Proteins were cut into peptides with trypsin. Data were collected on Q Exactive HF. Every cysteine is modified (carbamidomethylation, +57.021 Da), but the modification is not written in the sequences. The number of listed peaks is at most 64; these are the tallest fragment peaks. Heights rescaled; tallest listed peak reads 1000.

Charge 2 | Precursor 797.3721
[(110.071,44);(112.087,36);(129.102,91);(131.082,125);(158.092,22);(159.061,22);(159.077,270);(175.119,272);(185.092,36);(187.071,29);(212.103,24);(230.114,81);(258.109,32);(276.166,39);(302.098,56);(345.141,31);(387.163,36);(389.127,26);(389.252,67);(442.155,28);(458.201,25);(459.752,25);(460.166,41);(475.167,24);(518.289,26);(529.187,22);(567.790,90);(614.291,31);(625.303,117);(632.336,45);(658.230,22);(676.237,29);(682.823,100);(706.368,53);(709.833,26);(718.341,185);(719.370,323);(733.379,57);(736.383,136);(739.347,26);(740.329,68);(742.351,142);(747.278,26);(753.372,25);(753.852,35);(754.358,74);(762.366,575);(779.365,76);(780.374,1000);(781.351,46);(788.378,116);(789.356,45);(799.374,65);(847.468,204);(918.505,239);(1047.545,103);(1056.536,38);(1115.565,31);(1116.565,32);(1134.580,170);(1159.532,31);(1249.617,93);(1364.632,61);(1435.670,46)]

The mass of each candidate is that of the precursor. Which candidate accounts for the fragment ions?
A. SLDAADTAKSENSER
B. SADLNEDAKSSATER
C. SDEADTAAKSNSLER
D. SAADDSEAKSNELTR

The answer is SAADDSEAKSNELTR, option D.

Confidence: 0.99
Assignments:
mz,ion
719.370,y6
175.119,y1
159.077,b2
918.505,y8
847.468,y7
718.341,y13^2+
1134.580,y10
131.082,a2
625.303,y11^2+
788.378,parent-H2O^2+
1047.545,y9
682.823,y12^2+
1249.617,y11
567.790,y10^2+
230.114,b3
389.252,y3
1364.632,y12
302.098,int(ADD)
1435.670,y13
632.336,y5
460.166,b5
276.166,y2
112.087,R-NH3 immonium
753.852,y14^2+
258.109,int(AAD)
1116.565,y10-H2O
345.141,b4
187.071,int(AD)
676.237,b7
442.155,b5-H2O
518.289,y4
709.833,y13-NH3^2+
747.278,b8
459.752,y8^2+
212.103,b3-H2O
658.230,b7-H2O
158.092,y1-NH3
529.187,b6-H2O